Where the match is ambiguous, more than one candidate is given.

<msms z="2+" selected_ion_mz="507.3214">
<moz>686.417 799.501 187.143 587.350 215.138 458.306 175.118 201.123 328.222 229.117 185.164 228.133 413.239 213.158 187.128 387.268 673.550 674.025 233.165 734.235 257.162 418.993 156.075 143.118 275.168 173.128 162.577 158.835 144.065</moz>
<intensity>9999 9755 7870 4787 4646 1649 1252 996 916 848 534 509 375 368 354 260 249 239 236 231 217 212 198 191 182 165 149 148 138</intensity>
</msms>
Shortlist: unidentified

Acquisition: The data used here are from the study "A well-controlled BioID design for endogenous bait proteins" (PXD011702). Material from Homo sapiens was analysed. Experimental condition: strain: HCT116; material: cells; treatment: doxorubicin and biotin; dose: doxorubicin 1 µM; biotin 50 µM; time: 24 h; medium: McCoy's 5A with dialyzed FBS; extract: streptavidin enrichment of biotinylated proteins. Enzymatic digestion was performed using trypsin. Recorded on Q Exactive. These are deconvoluted peaks, so an ion of higher charge, the precursor included, can appear at its 1+ m/z.